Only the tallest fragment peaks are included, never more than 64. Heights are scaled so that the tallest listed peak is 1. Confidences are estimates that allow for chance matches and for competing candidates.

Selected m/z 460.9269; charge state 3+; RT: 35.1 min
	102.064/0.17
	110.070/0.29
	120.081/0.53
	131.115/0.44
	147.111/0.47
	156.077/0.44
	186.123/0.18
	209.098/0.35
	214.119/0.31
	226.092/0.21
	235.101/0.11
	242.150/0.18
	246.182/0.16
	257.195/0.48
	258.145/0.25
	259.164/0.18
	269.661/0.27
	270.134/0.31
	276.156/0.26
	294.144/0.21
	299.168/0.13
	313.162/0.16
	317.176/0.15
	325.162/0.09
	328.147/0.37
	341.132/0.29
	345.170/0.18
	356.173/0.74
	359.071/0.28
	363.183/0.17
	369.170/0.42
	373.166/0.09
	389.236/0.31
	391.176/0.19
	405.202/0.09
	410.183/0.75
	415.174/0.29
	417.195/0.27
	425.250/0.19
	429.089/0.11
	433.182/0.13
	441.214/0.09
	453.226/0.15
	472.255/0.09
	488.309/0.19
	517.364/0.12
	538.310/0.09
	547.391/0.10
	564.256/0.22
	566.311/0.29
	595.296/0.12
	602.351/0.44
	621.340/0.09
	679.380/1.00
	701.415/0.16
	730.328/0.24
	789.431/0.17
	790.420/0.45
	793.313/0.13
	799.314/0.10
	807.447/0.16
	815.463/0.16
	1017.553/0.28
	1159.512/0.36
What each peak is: 110.070 immonium H | 120.081 immonium F | 147.111 y1+ | 258.145 y2-H2O+ | 276.156 y2+ | 356.173 b3+ | 389.236 y3+ | 453.226 b4+ | 472.255 internal FPIN | 488.309 y4+ | 566.311 b5+ | 602.351 y5+ | 701.415 y6+ | 815.463 y7+
Peptide call: AHFPINVNVIEK, probability 0.99
Modified residues: none; Chemical formula: C64H101N17O17; Bond coverage: 9 of 11; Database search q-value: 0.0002; Neutral mass: 1379.759 Da; Order taken from the database: A1-F3

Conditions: Protease used: trypsin.